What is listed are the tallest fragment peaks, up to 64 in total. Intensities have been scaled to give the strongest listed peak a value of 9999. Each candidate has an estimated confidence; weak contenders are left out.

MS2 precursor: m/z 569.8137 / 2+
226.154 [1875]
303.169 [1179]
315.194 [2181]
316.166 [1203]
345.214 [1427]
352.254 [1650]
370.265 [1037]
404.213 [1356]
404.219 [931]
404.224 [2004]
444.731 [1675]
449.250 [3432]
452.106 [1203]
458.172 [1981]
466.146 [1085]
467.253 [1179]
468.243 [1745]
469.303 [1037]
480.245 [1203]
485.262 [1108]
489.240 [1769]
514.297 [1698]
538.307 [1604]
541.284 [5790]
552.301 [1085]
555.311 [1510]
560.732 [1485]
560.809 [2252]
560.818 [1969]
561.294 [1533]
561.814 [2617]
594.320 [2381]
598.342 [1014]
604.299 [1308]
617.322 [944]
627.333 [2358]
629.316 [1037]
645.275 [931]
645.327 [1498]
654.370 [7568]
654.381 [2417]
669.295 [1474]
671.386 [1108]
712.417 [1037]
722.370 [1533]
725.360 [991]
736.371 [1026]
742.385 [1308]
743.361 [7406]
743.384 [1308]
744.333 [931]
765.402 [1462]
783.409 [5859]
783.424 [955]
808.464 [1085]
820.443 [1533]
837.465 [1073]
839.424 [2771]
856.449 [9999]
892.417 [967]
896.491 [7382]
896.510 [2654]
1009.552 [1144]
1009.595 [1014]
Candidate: EILELHTQR
Chance of being right: 99%
Modified residues: none
Molecular formula: C49H83N15O16
Theoretical neutral mass: 1137.6142 Da
Precursor mass error: -1.2 ppm
Neutral mass: 1137.613 Da
Order not shown by the fragments: T7-R9
Matched peaks: {"654.37": "y(5)", "896.49": "y(7)", "783.41": "y(6)", "541.28": "y(4)", "560.81": "prec-18^2", "404.22": "y(3)", "561.29": "prec-17^2", "765.40": "y(6)-18", "467.25": "b(4)-18", "485.26": "b(4)", "469.30": "int(ILEL)", "598.34": "b(5)", "1009.60": "y(8)"}

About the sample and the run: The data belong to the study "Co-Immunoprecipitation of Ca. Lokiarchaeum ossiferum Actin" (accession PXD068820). Taxonomy: Candidatus Lokiarchaeum ossiferum. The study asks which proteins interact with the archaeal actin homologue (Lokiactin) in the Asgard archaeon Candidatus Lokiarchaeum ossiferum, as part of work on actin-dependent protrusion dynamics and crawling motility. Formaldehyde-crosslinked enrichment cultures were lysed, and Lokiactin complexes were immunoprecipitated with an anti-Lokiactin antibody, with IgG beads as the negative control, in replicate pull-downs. Sample conditions: material: formaldehyde-crosslinked cell lysate; treatment: anti-Lokiactin antibody pull-down; extract: immunoprecipitation, on-bead digest. Proteins were cut into peptides with trypsin. Data were collected on timsTOF HT.